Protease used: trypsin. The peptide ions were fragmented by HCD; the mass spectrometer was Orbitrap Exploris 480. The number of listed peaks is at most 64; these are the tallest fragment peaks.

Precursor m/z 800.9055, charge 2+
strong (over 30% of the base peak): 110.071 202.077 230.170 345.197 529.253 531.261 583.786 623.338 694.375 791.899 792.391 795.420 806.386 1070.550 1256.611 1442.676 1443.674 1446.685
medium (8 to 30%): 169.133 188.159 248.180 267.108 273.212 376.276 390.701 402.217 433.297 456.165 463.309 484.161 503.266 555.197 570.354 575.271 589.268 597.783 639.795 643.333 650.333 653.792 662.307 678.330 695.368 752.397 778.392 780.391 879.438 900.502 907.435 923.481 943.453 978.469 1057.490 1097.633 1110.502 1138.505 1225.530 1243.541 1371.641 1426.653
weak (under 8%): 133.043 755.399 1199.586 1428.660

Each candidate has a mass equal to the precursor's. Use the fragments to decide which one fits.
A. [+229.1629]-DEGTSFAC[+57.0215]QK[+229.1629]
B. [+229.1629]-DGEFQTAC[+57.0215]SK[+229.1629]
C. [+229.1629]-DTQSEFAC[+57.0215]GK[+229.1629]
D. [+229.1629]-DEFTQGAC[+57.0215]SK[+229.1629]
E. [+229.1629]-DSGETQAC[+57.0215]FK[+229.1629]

Result: B, [+229.1629]-DGEFQTAC[+57.0215]SK[+229.1629]. Matches among the b and y ions: 6 for A, 18 for B, 5 for C, 11 for D and 4 for E.

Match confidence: very high
Matched peaks:
mz,ion
133.043,imm. C(cam)
230.170,intact tag
345.197,b1
376.276,y1
402.217,b2
463.309,y2
503.266,a3
531.261,b3
623.338,y3
650.333,a4
678.330,b4
694.375,y4
778.392,y5-NH3
791.899,p-H2O^2+
792.391,p-NH3^2+
795.420,y5
806.386,b5
879.438,a6
907.435,b6
923.481,y6
978.469,b7
1070.550,y7
1110.502,a8
1138.505,b8
1199.586,y8
1225.530,b9
1256.611,y9